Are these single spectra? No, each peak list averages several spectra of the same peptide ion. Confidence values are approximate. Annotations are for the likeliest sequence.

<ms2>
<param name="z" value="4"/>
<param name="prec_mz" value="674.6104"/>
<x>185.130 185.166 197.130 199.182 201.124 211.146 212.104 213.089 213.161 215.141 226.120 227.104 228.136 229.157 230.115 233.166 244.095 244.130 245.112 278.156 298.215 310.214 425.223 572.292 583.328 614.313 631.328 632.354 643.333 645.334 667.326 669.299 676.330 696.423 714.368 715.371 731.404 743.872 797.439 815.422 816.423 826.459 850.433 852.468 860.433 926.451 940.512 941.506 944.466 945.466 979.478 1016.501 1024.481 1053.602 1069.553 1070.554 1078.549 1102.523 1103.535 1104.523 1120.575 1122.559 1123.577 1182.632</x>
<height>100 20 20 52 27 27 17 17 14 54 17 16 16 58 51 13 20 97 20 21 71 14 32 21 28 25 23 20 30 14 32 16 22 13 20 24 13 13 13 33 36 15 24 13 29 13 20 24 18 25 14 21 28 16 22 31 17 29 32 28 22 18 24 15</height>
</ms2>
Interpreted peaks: 278.16 (y2 +MK); 425.22 (y3 +F); 572.29 (y4 +F); 643.33 (y5 +A); 714.37 (y6 +A); 815.42 (y7 +T); 944.47 (y8 +E); 1102.52 (y10 +SA); 185.13 (b2 +AI); 298.22 (b3 +L); 926.45 (y8-H2O); 1070.55 (y19-NH3 2+); 212.10 (int(GAT-H2O)); 226.12 (int(TAA-H2O)); 230.12 (int(GAT)); 244.13 (int(TAA)); 310.21 (int(PVL)); 1103.54 (y10 M+1); 1104.52 (y10 M+2)
Putative peptide: AILLGATRPVLMN[Deamidated]ELSAETAAFFMK (0.90)
Mods: deamidation on N13

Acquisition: This one is from Escherichia coli. These are HCD spectra.